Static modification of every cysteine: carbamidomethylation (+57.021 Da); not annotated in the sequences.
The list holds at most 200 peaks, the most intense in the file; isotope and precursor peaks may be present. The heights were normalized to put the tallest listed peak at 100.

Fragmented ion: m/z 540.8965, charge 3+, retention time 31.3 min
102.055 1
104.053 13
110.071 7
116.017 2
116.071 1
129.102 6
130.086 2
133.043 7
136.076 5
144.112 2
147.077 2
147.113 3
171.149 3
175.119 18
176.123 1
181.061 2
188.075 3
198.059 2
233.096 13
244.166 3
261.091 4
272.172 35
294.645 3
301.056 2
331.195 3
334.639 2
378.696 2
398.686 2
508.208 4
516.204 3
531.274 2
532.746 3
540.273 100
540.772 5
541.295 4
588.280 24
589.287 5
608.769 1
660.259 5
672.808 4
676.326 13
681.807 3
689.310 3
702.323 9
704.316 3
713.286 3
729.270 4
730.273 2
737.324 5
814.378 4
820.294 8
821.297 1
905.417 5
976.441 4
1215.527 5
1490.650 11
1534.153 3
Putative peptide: DREN[+0.9840]GSCVNPCSPK, 95%
Calculated monoisotopic mass: 1619.6668 Da | Mass error: +0.5 ppm | Source protein: Transcriptional cofactor Bfc (Bfc, Q9W0I5) | Organism: Drosophila melanogaster
Assigned peaks: 102.055 imm. E, 129.102 y1-H2O, 130.086 y1-NH3, 133.043 imm. C(cam), 147.113 y1, 244.166 y2, 294.645 y5 2+, 331.195 y3, 516.204 b4, 588.280 y5, 589.287 y5 iso1, 660.259 b6, 702.323 y6, 729.270 b13-NH3 2+, 820.294 b7, 821.297 b7 iso1

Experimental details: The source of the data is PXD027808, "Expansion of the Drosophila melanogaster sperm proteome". The sample is from Drosophila melanogaster. Proteomic analysis of sperm isolated from seminal vesicles of Drosophila melanogaster males to expand the sperm proteome. Sperm came from 7-day-old virgin and mated males, about 300 males pooled per replicate, with two biological replicates per condition planned. Sperm in LDS buffer with reducing agent, 1D SDS-PAGE, in-gel trypsin digestion; nano C18 EASY-spray column, 120 min acetonitrile gradient; Q Exactive, data-dependent Top 20 MS/MS. Conditions of this sample: strain: w1118; material: sperm from seminal vesicles; time: 7 days old; medium: cornmeal medium. Proteolytic enzyme: trypsin. Acquired on Q Exactive.